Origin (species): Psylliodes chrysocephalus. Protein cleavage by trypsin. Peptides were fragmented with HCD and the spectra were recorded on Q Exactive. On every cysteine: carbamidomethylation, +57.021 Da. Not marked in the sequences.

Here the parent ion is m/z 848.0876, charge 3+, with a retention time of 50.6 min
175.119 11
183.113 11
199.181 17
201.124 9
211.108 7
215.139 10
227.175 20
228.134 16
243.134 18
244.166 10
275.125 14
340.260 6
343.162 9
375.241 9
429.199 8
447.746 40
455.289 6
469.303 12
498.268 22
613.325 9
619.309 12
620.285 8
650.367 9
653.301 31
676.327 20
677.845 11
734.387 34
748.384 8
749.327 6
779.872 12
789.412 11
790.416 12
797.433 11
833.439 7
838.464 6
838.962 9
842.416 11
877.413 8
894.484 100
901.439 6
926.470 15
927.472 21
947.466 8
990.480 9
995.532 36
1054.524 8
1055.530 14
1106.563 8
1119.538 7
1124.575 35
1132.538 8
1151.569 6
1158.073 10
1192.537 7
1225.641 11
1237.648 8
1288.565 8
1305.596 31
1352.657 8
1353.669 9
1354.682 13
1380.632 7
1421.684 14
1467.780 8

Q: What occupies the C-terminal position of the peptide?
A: The residue is lysine (K).

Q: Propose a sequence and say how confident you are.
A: LNDNEYKLEADIETPFNNFKK (0.99)

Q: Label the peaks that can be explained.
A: 211.108 (b2-NH3+); 215.139 (internal LE-CO); 228.134 (b2+); 243.134 (internal LE); 343.162 (b3+); 429.199 (internal LEAD); 447.746 (y7++); 498.268 (y8++); 620.285 (internal PFNNF); 650.367 (y5+); 653.301 (b11++); 748.384 (internal PFNNFK); 797.433 (y6+); 833.439 (y14++); 842.416 (precursor-NH3+++); 877.413 (b7+); 894.484 (y7+); 990.480 (b8+); 995.532 (y8+); 1106.563 (y9-H2O+); 1119.538 (b9+); 1124.575 (y9+); 1158.073 (y19++); 1237.648 (y10+); 1288.565 (b11-NH3+); 1305.596 (b11+)

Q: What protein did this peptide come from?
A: Apolipophorin (PSYICH_LOCUS3168, A0A9P0CET2), residues 1807 to 1827.

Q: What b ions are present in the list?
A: b2, b3, b7, b8, b9 and b11.